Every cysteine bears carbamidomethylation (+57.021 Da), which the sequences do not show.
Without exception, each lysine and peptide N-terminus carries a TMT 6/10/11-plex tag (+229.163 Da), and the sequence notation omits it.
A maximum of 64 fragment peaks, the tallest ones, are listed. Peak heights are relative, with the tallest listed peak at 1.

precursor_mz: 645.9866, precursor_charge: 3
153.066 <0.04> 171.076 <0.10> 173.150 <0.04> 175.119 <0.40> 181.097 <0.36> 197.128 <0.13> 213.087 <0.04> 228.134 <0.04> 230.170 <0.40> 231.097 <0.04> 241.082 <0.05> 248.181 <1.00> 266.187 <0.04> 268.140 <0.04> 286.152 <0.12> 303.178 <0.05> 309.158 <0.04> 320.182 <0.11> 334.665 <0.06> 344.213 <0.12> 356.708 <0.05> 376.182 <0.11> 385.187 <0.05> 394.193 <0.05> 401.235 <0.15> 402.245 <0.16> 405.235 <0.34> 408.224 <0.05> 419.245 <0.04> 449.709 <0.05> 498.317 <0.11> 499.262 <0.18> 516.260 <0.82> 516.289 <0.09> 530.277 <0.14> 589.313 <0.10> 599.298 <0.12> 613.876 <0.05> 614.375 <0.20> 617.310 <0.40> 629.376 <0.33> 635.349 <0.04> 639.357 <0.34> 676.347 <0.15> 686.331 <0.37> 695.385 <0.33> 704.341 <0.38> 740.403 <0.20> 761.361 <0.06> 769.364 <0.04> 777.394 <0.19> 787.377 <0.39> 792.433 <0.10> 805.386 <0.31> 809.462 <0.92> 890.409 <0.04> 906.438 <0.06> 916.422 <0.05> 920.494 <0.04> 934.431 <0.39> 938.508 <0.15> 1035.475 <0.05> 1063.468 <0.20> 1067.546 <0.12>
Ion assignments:
175.119	y(1) +R
303.178	y(2) +Q
402.245	y(3) +V
516.289	y(4) +N
629.376	y(5) +L
344.213	b(1) +N
401.235	b(2) +G
516.260	b(3) +D
617.310	b(4) +T
704.341	b(5) +S
805.386	b(6) +T
934.431	b(7) +E
1063.468	b(8) +E
286.152	y(2)-NH3
499.262	y(4)-NH3
809.462	y(7)-CH4SO
938.508	y(8)-CH4SO
1067.546	y(9)-CH4SO
599.298	b(4)-H2O
686.331	b(5)-H2O
787.377	b(6)-H2O
916.422	b(7)-H2O
589.313	a(4)
676.347	a(5)
777.394	a(6)
906.438	a(7)
1035.475	a(8)
213.087	internal-TE-H2O
228.134	internal-LN
231.097	internal-TE
230.170	whole tag
Possible identities:
1. NGDTSTEEPM(ox)LNVQR (0.80)
2. NGDTSTEEP(ox)MLNVQR (0.05)
Positional isomers that this scan does not fully resolve.
Source protein: Small ribosomal subunit protein mS34 (MRPS34, P82930); Taxon: Homo sapiens; Measured neutral mass: 1934.938 Da

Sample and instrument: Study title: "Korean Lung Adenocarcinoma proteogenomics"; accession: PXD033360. The specimen is from Homo sapiens. Conditions of this sample: material: lung tissue; clinical group: never-smoker lung adenocarcinoma without EGFR or ALK alteration; extract: tryptic peptides, high-pH reversed-phase fraction, global proteome; fraction: 9. Digestion of the proteins employed trypsin. Data were collected with HCD fragmentation on Q Exactive.